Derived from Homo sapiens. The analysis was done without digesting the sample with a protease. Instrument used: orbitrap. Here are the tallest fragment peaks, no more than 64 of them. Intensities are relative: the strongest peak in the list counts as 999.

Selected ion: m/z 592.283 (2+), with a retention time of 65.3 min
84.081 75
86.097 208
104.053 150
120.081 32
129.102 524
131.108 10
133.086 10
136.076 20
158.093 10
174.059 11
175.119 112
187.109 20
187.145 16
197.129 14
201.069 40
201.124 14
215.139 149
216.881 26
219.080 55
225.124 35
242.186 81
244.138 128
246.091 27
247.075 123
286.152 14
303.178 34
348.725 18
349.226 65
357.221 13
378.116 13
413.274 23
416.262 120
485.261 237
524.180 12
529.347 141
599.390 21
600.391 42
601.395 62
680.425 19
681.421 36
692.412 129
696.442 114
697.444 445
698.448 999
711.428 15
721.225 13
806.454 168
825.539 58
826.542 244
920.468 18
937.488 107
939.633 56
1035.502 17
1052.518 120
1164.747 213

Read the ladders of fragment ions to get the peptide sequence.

The precursor, m/z 592.283 with charge state 2+, has neutral mass 1182.551 Da.

The y ions, taken from the C-terminus, build up from water plus a proton (19.018):
y1 175.119: +156.101 = R
y2 303.178: +128.059 = Q
y3 416.262: +113.084 = L/I
y4 529.347: +113.085 = L/I
y5 692.412: +163.065 = Y
y6 806.454: +114.042 = N
y7 937.488: +131.034 = M
y8 1052.518: +115.030 = D
Difference between MH+ and the last y ion: 131.04 = M

From a start of one proton (1.007), the b ions read from the N-terminal end:
b2 247.075: +246.068 = a gap consistent with D + M
b3 378.116: +131.041 = M

Answer: the peptide is MDMNYIIQR, with calculated mass 1182.553 Da. The ladders do not distinguish L from I.

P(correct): 0.99
Labelled peaks: immonium L/I = 86.097, immonium M = 104.053, immonium Y = 136.076, y(1)-17 = 158.093, y(1) = 175.119, a(2) = 219.080, b(2) = 247.075, y(2)-17 = 286.152, y(2) = 303.178, b(3) = 378.116, y(3) = 416.262, int. DMNY = 524.180, y(4) = 529.347, y(5) = 692.412, y(6) = 806.454, y(7)-17 = 920.468, y(7) = 937.488, y(8)-17 = 1035.502, y(8) = 1052.518